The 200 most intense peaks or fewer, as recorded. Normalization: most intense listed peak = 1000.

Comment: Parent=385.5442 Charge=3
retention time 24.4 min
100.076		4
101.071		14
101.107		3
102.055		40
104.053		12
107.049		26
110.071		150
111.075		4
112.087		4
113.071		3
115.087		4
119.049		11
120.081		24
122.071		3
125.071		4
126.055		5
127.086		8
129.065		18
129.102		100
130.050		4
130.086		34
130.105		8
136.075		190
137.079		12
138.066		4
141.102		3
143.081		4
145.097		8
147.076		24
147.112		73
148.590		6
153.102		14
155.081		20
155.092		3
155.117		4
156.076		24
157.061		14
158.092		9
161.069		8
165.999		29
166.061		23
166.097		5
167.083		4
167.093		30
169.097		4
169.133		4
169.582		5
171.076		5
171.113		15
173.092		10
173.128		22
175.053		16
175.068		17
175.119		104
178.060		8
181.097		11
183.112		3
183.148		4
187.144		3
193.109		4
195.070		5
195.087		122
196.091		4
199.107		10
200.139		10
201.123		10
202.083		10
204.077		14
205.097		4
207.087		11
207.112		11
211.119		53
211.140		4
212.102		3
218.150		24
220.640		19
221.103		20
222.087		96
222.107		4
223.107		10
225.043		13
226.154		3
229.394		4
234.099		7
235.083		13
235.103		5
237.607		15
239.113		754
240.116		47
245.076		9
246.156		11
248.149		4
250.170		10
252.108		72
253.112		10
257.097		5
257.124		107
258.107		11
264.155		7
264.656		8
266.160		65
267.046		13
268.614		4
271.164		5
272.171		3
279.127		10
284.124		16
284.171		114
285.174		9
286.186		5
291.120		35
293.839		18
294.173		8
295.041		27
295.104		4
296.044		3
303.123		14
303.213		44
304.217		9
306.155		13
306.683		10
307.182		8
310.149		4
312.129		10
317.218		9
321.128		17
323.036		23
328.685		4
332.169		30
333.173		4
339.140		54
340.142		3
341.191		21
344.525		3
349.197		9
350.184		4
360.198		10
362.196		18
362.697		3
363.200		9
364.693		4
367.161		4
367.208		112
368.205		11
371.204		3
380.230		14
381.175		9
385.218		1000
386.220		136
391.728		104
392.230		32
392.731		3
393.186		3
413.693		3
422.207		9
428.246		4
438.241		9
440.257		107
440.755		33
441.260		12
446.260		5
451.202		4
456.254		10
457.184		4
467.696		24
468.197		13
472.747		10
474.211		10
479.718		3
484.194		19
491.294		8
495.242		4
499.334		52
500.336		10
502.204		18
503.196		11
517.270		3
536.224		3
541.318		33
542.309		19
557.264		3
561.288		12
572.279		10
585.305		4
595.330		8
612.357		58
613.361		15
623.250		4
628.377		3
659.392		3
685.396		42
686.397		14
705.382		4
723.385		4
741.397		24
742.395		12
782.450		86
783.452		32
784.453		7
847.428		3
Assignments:
m/z 175.119: y1 +R
m/z 303.213: y2 +K
m/z 499.334: y4 +PV
m/z 250.170: y4++
m/z 628.377: y5 +E
m/z 685.396: y6 +G
m/z 782.450: y7 +P
m/z 391.728: y7++
m/z 440.257: y8++ +P
m/z 293.839: y8+++
m/z 175.068: b2 +SS
m/z 158.092: y1-NH3
m/z 286.186: y2-NH3
m/z 157.061: b2-H2O
m/z 258.107: b3-H2O
m/z 147.076: a2
m/z 101.107: imm K
m/z 102.055: imm E
m/z 112.087: imm R-NH3
m/z 294.173: y8+++ iso1
m/z 304.217: y2 iso1
m/z 392.230: y7++ iso1
m/z 392.731: y7++ iso2
m/z 440.755: y8++ iso1
m/z 441.260: y8++ iso2
m/z 500.336: y4 iso1
m/z 686.397: y6 iso1
m/z 783.452: y7 iso1
m/z 784.453: y7 iso2
Putative peptide: SSTPPGEPVKR
Probability: 0.99
Also possible: -
Mods: none; Elemental formula: C49H83N15O17; Monoisotopic mass: 1153.6091 Da; Cleavages seen: 8 of 10; Protein match: Fatty acid cis/trans isomerase (VC_A0552, Q9KM37)

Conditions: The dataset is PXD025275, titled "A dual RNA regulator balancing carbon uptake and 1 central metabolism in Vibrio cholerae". The biological material was derived from Vibrio cholerae O1 biovar El Tor str. N16961. Conditions of this sample: material: cell lysate immunoprecipitate; genotype: wild type with SPA-tagged vcdP over-expression plasmid; treatment: anti-FLAG pull-down; medium: LB; time: mid-log phase. Digestion was done with trypsin. Fragmentation was carried out by HCD, with Q Exactive Plus as the instrument.